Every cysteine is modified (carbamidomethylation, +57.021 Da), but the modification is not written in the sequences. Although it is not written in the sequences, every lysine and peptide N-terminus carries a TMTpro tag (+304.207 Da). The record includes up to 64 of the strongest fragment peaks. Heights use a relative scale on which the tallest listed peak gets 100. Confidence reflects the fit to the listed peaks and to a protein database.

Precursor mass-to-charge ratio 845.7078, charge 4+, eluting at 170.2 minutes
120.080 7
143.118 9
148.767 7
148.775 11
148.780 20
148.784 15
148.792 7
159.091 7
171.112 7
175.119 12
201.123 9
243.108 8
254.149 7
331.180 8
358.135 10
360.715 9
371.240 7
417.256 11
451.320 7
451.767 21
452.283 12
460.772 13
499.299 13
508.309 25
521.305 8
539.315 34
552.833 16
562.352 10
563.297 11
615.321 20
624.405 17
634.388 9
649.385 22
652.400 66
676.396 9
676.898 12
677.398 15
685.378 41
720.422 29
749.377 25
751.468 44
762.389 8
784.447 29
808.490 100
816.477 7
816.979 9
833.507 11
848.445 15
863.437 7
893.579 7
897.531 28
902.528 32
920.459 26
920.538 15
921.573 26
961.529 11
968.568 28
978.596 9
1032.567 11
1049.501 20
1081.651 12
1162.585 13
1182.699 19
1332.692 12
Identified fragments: 120.080 immonium F; 159.091 immonium W; 175.119 y1; 243.108 internal-GGQ; 358.135 internal-GGQD; 371.240 y3-CH4SO; 452.283 b1; 499.299 y4-CH4SO; 521.305 b2-H2O; 539.315 b2; 563.297 y4; 624.405 a3; 634.388 b3-H2O; 652.400 b3; 685.378 y5-CH4SO; 749.377 y5; 751.468 b4; 784.447 y6-CH4SO; 808.490 b5; 848.445 y6; 893.579 a6; 897.531 y7-CH4SO; 921.573 b6; 961.529 y7; 968.568 y8-CH4SO; 978.596 b7; 1032.567 y8; 1081.651 y9-CH4SO; 1182.699 y10-CH4SO
What it could be:
1. FSLVGIGGQDLNDGNQTLTLALVWQLM(+15.99)R: good, 90%
Chemical formula: C144[13C]7H244N38[15N]2O45S; Theoretical neutral mass: 3378.7931 Da; Mass error: +2.7 ppm; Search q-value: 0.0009; Source protein: Plastin-3 (PLS3, P13797); Residues: 476-503; Order taken from the database: G8-L20, Q25-M27

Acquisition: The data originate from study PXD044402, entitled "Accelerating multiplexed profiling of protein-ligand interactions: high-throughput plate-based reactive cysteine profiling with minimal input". The sample was prepared from Homo sapiens. Sample details: strain: HEK293T; material: cell lysate; extract: DBIA-labelled cysteine peptides, streptavidin enrichment. The peptides result from digestion with trypsin. Run on Orbitrap Eclipse, fragmented with HCD.